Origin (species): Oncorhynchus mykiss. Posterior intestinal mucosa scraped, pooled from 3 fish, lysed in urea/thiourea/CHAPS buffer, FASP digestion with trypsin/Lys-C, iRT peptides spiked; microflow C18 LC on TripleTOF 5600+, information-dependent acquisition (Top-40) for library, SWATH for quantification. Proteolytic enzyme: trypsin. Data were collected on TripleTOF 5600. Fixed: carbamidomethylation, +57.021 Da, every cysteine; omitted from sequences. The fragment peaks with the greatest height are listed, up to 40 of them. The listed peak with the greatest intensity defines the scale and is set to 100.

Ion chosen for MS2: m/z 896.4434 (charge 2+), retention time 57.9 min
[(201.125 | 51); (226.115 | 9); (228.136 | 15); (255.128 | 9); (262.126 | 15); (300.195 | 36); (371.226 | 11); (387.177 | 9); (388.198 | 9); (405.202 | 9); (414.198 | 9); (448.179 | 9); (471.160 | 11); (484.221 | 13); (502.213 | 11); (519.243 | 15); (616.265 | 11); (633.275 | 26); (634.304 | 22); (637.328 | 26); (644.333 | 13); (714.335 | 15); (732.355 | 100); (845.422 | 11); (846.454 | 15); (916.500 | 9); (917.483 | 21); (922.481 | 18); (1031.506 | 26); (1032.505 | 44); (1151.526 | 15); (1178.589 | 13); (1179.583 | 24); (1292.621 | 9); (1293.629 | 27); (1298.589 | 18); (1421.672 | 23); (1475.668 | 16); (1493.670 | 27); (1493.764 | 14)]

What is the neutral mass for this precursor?
1790.872 Da, obtained as 2 × (m/z − 1.00728).

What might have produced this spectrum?
TVVAENFDAIVNNEEK
Match confidence: 99%

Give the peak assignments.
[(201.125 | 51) b2+; (226.115 | 9) ?; (228.136 | 15) ?; (255.128 | 9) ?; (262.126 | 15) ?; (300.195 | 36) b3+; (371.226 | 11) b4+; (387.177 | 9) ?; (388.198 | 9) ?; (405.202 | 9) y3+; (414.198 | 9) int VAEN; (448.179 | 9) ?; (471.160 | 11) ?; (484.221 | 13) ?; (502.213 | 11) y4-NH3+; (519.243 | 15) y4+; (616.265 | 11) y5-NH3+; (633.275 | 26) y5+; (634.304 | 22) ?; (637.328 | 26) ?; (644.333 | 13) ?; (714.335 | 15) y6-H2O+; (732.355 | 100) y6+; (845.422 | 11) y7+; (846.454 | 15) ?; (916.500 | 9) ?; (917.483 | 21) ?; (922.481 | 18) ?; (1031.506 | 26) y9+; (1032.505 | 44) ?; (1151.526 | 15) ?; (1178.589 | 13) y10+; (1179.583 | 24) ?; (1292.621 | 9) y11+; (1293.629 | 27) ?; (1298.589 | 18) ?; (1421.672 | 23) y12+; (1475.668 | 16) y13-NH3+; (1493.670 | 27) ?; (1493.764 | 14) ?]

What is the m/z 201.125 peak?
At m/z 201.125: b2+, corresponding to the first 2 residues (TV), charge 1+.